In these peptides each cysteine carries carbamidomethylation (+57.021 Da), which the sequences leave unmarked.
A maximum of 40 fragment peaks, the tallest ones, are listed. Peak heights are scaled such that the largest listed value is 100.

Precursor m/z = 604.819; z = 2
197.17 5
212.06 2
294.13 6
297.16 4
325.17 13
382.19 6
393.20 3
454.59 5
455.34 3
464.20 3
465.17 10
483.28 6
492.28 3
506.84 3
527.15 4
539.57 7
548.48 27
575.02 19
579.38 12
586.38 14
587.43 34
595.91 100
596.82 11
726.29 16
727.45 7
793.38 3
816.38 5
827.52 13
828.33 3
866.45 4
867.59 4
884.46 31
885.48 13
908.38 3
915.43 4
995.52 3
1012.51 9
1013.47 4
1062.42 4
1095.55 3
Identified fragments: -
Peptide: no reliable match

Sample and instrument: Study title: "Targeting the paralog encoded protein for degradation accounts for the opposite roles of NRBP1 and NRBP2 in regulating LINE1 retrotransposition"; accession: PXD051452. The material is from Homo sapiens. The study asks how the paralogous pseudokinases NRBP1 and NRBP2 regulate LINE1 retrotransposition. Endogenous NRBP1/2 was immunoprecipitated from MCF-7 cells with an antibody recognising both proteins and compared with a normal rabbit IgG control, in three replicates, to define the interactome. Conditions of this sample: strain: MCF-7; material: cells; extract: immunoprecipitate, in-gel trypsin digest. Enzymatic digestion was performed using trypsin. Expect fragment mass errors of up to 0.5 m/z.